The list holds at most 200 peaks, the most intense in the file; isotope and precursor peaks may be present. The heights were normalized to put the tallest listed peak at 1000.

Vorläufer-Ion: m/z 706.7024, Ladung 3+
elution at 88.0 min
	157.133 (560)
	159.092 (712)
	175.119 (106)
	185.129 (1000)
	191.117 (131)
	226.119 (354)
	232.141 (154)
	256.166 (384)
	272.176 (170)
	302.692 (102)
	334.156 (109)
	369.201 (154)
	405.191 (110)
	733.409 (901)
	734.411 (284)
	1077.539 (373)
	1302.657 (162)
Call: LAAFWLNPQGGTEPGPLHGR
Assignment confidence: strong
Mods: none
Calculated mass: 2117.0807 Da
Mass error: +2.2 ppm
Backbone bonds with an ion: 8 of 19
Precursor neutral mass: 2117.085 Da
Residues the ladder does not order: L1-A2, F4-N7, P8-Q9, G10-E13, P14-L17
Fragment assignments:
157.133: a2
159.092: immonium W
175.119: y1
185.129: b2
226.119: internal PQ
232.141: y2
256.166: b3
334.156: internal FW
369.201: y3
405.191: internal AFW
733.409: y7
734.411: y7 isotope
1077.539: y11
1302.657: y13

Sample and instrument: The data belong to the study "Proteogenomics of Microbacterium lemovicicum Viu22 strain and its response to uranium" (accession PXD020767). The sample comes from Microbacterium sp. LEw-1055. Sample details: strain: Viu22. The digestion used trypsin. The instrument in this experiment was Q Exactive HF.